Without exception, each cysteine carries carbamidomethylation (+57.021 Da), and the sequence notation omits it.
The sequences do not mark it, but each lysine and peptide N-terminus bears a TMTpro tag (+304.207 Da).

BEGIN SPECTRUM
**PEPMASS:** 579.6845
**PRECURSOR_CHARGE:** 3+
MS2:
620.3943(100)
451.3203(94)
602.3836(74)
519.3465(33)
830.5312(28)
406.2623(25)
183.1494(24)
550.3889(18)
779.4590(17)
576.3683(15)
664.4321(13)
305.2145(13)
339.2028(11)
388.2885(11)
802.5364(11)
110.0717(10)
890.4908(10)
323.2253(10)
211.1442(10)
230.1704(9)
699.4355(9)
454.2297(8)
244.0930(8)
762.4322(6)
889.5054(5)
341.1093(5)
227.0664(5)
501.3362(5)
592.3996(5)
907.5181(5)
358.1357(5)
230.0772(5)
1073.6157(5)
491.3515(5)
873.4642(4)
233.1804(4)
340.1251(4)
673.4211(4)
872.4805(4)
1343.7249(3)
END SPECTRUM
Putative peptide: TITPIQDNVK
Assignment confidence: 0.99
Alternative assignments: none found
Modified residues: only the fixed ones; Elemental formula: C65[13C]14H135N15[15N]4O23; Matched intensity: 86%; Cleavages seen: 8 of 9; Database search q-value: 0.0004; Taxon: Python bivittatus
Peak assignments:
* 451.32 = y1
* 550.39 = y2
* 664.43 = y3
* 779.46 = y4
* 907.52 = y5
* 406.26 = b1
* 519.35 = b2
* 620.39 = b3
* 830.53 = b5
* 1073.62 = b7
* 762.43 = y4-NH3
* 889.51 = y5-H2O
* 890.49 = y5-NH3
* 501.34 = b2-H2O
* 602.38 = b3-H2O
* 699.44 = b4-H2O
* 491.35 = a2
* 592.40 = a3
* 802.54 = a5
* 183.15 = internal PI-CO
* 211.14 = internal PI
* 230.08 = internal DN
* 244.09 = internal QD
* 339.20 = internal PIQ
* 358.14 = internal QDN
* 454.23 = internal PIQD
* 305.21 = cleaved tag

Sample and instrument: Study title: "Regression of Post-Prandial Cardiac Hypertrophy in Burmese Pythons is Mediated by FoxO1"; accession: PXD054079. The sample comes from Python bivittatus. The sample: material: heart ventricle tissue; mixed: pooled feeding timepoints (TMT multiplex). Digestion protease: trypsin. Data were collected on Q Exactive HF-X. Where isotope peaks gave a fragment's charge, it was converted to its singly charged m/z.